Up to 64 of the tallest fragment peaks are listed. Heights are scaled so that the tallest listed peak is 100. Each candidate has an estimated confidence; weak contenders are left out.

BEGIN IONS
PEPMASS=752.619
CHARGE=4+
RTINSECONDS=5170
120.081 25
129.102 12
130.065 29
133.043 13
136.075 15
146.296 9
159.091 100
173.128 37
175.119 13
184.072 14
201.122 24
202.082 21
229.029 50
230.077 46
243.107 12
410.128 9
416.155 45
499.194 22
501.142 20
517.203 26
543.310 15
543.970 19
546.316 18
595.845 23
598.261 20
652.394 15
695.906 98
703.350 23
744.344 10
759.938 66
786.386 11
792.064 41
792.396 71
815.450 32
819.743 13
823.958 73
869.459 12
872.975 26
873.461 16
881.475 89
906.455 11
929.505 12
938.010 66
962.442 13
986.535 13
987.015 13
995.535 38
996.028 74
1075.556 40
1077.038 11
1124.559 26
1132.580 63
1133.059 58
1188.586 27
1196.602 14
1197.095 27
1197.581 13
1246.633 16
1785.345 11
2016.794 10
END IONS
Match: NDWTVQNC(cam)DLDQQSIVHIVQRPWR, near certain
Formula: C130H199N41O40S
Calculated monoisotopic mass: 3006.4519 Da
Matched intensity: 67%
Protein: E3 ubiquitin-protein ligase parkin (PRKN, O60260)
Protein positions: 52-75
Species: Homo sapiens
Observed mass: 3006.447 Da
Interpreted peaks:
imm. C(cam): 133.043
imm. W: 159.091
int TV-CO: 173.128
y1: 175.119
int TV: 201.122
a2: 202.082
b2: 230.077
int QN: 243.107
b3: 416.155
b4-H2O: 499.194
b4: 517.203
y8 2+: 546.316
y9 2+: 595.845
b5-H2O: 598.261
y10 2+: 652.394
y11 2+: 695.906
b6: 744.344
y12 2+: 759.938
y13-NH3 2+: 815.450
y13 2+: 823.958
y14-NH3 2+: 872.975
y14 2+: 881.475
y15-NH3 2+: 929.505
y15 2+: 938.010
y16-H2O 2+: 986.535
y16-NH3 2+: 987.015
y16 2+: 995.535
y16 2+ 13C: 996.028
y17 2+: 1075.556
y18 2+: 1132.580
y19 2+: 1196.602
y19 2+ 13C: 1197.095
b20 2+: 1197.581

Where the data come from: This sample is of Homo sapiens origin. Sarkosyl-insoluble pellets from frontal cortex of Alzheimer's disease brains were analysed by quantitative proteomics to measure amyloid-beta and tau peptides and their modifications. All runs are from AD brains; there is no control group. The protease here was trypsin. Acquired on Orbitrap Eclipse with HCD.